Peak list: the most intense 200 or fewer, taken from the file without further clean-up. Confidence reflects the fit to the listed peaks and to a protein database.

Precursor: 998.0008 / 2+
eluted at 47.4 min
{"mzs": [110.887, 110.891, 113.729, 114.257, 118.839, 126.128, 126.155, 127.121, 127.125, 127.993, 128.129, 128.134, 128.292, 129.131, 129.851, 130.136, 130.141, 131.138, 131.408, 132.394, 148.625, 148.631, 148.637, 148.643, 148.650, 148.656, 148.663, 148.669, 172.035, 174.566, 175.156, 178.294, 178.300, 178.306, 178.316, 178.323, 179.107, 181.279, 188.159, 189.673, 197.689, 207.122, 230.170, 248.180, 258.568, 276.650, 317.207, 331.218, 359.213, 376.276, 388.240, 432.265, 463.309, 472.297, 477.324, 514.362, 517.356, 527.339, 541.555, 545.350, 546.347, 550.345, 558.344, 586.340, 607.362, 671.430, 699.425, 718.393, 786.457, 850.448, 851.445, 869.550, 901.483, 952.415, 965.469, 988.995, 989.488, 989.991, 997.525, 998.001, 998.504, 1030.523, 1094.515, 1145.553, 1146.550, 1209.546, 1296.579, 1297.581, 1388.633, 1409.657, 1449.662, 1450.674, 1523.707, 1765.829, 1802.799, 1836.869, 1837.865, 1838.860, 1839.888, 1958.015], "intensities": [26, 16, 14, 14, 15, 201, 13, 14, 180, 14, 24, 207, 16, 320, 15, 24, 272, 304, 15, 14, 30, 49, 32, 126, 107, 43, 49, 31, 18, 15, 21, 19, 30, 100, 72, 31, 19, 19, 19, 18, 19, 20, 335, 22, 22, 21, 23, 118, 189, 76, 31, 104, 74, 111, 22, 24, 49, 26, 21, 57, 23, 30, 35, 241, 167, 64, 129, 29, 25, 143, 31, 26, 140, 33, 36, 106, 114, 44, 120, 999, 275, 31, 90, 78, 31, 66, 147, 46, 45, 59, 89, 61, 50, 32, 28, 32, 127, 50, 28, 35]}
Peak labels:
| m/z | ion |
|---|---|
| 126.128 | reporter ion |
| 127.121 | reporter ion |
| 127.125 | reporter ion |
| 128.129 | reporter ion |
| 128.134 | reporter ion |
| 129.131 | reporter ion |
| 130.136 | reporter ion |
| 130.141 | reporter ion |
| 131.138 | reporter ion |
| 230.170 | whole tag |
| 331.218 | a1 |
| 359.213 | b1 |
| 376.276 | y1 |
| 463.309 | y2 |
| 472.297 | b2 |
| 550.345 | y3 |
| 558.344 | a3 |
| 586.340 | b3 |
| 607.362 | y4 |
| 671.430 | a4 |
| 699.425 | b4 |
| 718.393 | y5-H2O |
| 786.457 | b5 |
| 850.448 | y6 |
| 851.445 | y6 isotope |
| 901.483 | b6 |
| 965.469 | y7 |
| 988.995 | precursor-H2O^2 |
| 989.488 | precursor-H2O^2 isotope |
| 989.991 | precursor-H2O^2 2nd isotope |
| 998.001 | precursor^2 |
| 998.504 | precursor^2 isotope |
| 1030.523 | b7 |
| 1094.515 | y8 |
| 1145.553 | b8 |
| 1146.550 | b8 isotope |
| 1209.546 | y9 |
| 1296.579 | y10 |
| 1297.581 | y10 isotope |
| 1388.633 | b10 |
| 1409.657 | y11 |
| 1523.707 | y12 |
Candidate: [TMT6plex]-ELNISDEDNEGSSK[TMT6plex], 0.99
Error: +1.2 ppm | Observed mass: 1993.987 Da

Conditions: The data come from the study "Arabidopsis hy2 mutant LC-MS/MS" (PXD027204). The analysed material came from Arabidopsis thaliana. Experimental condition: strain: Col-4; material: seedlings; genotype: wild type; medium: half-strength Murashige and Skoog, 1% sucrose, agar; fraction: 5. Digested with trypsin. Instrument: Orbitrap Fusion Lumos (fragmentation by HCD).